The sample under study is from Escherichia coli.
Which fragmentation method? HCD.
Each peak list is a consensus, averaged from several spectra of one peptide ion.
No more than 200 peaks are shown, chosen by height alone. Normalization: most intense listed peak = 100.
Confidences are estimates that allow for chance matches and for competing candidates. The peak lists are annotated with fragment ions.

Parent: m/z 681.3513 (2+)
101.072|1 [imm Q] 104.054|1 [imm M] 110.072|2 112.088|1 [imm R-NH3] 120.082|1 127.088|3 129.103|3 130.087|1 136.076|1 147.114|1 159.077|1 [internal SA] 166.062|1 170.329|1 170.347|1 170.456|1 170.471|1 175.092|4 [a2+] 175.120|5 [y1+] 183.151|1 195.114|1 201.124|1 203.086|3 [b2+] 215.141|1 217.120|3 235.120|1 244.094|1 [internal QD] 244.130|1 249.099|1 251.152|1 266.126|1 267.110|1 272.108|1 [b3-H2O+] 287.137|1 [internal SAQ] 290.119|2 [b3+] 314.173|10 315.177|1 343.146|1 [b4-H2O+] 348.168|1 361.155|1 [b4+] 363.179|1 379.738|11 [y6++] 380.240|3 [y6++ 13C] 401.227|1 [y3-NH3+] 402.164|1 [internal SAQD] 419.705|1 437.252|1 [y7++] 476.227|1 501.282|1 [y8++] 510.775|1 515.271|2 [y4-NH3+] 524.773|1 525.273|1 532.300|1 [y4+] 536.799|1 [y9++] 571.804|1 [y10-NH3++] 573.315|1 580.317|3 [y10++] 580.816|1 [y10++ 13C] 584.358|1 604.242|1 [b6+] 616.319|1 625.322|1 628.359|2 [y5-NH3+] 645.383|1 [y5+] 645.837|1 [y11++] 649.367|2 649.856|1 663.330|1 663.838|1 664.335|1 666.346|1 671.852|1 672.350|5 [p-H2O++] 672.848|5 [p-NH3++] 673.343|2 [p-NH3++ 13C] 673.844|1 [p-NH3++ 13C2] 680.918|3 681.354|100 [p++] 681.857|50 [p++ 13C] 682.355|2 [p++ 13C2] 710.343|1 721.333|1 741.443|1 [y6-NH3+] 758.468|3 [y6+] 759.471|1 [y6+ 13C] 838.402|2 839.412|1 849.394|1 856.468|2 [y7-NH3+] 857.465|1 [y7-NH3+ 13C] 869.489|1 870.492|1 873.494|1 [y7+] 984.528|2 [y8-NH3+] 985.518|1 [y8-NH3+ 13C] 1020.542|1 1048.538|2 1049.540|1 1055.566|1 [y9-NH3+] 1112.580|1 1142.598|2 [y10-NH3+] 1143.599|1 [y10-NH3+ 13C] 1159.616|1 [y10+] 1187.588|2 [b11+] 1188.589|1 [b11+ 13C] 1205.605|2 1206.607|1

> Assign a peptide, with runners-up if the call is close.
AMSAQDLLNSRR [0.99]

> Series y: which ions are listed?
y1, y4, y5, y6, y7, y8, y9, y10 and y11.

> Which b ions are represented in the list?
b2, b3, b4, b6 and b11.

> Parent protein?
Methionyl-tRNA formyltransferase (fmt, P23882), residues 294 to 305.